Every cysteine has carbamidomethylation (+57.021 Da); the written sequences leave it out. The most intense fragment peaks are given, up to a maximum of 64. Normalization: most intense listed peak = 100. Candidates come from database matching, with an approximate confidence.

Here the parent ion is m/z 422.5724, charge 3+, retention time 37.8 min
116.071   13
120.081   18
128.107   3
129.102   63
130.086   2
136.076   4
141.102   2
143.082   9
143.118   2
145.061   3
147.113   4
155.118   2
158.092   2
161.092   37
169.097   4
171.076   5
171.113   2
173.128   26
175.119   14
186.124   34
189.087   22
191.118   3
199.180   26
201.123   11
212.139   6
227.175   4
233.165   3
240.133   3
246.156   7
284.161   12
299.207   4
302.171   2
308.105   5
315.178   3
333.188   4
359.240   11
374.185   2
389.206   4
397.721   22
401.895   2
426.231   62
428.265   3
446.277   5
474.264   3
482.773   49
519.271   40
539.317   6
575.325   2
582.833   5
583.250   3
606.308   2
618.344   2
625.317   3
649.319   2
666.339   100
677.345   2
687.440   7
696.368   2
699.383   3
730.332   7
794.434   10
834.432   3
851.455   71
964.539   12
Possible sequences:
1. TSIIGKFCIAR (99%)
PTMs: only the fixed ones
Chemical formula: C56H96N16O15S
Theoretical neutral mass: 1264.6962 Da
Error: -0.6 ppm
Share of listed intensity explained: 79%
Bond coverage: 10 of 10
Measured neutral mass: 1264.695 Da
Order taken from the database: none
Interpreted peaks:
- 666.339: y5
- 851.455: y7
- 426.231: y7 2+
- 482.773: y8 2+
- 519.271: y4
- 161.092: a2
- 186.124: GK internal
- 199.180: II-CO internal
- 173.128: SI-CO internal
- 189.087: b2
- 397.721: y6 2+
- 120.081: immonium F
- 175.119: y1
- 964.539: y8
- 284.161: b3-H2O
- 359.240: y3
- 201.123: SI internal
- 794.434: y6
- 246.156: y2
- 539.317: y9 2+
- 446.277: IGKF internal
- 171.076: b2-H2O
- 308.105: FC internal
- 582.833: y10 2+
- 389.206: y6-NH3 2+
- 227.175: II internal
- 299.207: IGK internal
- 474.264: y8-NH3 2+
- 834.432: y7-NH3
- 171.113: IG internal
- 143.118: IG-CO internal
- 649.319: y5-NH3
- 302.171: b3
- 158.092: y1-NH3

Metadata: Conditions of this sample: run type: standard. Fragmentation by HCD. No biological sample was used; the peptides were synthesised.